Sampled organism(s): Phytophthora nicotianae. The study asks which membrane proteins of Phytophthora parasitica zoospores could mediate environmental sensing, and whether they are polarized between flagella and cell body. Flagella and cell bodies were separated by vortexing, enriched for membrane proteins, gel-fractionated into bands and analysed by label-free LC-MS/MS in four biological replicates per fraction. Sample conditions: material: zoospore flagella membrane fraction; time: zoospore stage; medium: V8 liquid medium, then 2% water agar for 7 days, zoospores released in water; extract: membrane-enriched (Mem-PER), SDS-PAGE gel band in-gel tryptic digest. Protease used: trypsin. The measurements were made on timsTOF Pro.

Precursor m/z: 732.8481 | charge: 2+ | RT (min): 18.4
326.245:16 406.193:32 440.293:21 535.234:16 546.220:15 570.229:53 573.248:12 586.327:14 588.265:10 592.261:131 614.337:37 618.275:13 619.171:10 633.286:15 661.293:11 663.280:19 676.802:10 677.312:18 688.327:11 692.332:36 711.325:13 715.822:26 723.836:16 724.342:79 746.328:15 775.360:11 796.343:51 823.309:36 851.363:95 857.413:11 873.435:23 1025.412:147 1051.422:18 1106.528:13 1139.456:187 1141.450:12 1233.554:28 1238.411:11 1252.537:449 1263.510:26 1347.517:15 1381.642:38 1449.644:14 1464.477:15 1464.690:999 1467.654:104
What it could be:
* LVINC[+71.0371]C[+57.0215]VGESGDK (90%)
Formula: C59H101N17O22S2
Precursor mass error: +4.6 ppm
Order taken from the database: L1-V2, C6-V7, S10-K13
Assigned peaks: 406.193 y4+; 535.234 y5+; 592.261 y6+; 851.363 y8+; 1025.412 y9+; 1139.456 y10+; 570.229 y10++; 1252.537 y11+; 326.245 b3+; 440.293 b4+; 614.337 b5+; 873.435 b7+; 723.836 parent-H2O++; 724.342 parent-NH3++; 1464.690 parent+